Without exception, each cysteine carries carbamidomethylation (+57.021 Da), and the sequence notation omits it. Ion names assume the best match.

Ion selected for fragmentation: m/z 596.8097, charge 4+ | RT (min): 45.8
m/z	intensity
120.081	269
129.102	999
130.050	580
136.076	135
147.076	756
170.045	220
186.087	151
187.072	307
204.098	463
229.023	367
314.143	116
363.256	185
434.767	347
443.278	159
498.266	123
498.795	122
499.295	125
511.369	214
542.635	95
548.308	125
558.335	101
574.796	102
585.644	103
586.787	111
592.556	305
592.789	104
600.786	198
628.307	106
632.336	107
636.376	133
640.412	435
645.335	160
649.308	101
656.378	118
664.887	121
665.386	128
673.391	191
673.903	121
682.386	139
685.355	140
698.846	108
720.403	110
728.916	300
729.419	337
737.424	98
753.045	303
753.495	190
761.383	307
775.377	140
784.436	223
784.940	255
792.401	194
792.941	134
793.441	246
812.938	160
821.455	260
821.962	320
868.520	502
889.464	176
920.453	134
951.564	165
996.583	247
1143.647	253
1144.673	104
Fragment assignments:
m/z 761.383: y7
m/z 187.072: y2-H2O
m/z 592.556: precursor-NH3^4
m/z 120.081: imm F
m/z 600.786: b10^2
m/z 889.464: y8
m/z 685.355: y18^3
m/z 136.076: imm Y
m/z 698.846: b12^2
m/z 632.336: y6
m/z 649.308: b11^2
Possible identities:
1. KDSSQTSRFYPVVKEGRTLDA, probability 0.90
Modifications: none; Molecular formula: C103H166N30O35; Precursor mass error: -1.5 ppm; Matched intensity: 15%; Bonds covered: 7 of 20; Source protein: La-related protein 1 (LARP1, Q6PKG0); Location: 792-812; Species: Homo sapiens; Order not fixed by the main ion series: K1-S3, S4-Y10, G16-A21
Likely co-fragmented peptide: KRILELDQFKGQQGQ (3+), giving y1 147.076, y2 204.098, b4 511.369, b5 640.412, y6 645.335, b6 753.495, y7 792.401, b7 868.520, y8 920.453, b8 996.583, b9 1143.647

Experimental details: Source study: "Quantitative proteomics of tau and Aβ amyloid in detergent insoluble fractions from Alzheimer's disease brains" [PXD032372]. Source species: Homo sapiens. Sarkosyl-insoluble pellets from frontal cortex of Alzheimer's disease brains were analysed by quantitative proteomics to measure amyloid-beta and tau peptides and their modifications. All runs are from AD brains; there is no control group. Recorded for this sample: material: frontal cortex; clinical group: Alzheimer's disease. Proteins were digested with Lys-N. Peptides were fragmented with HCD and the spectra were recorded on Orbitrap Eclipse.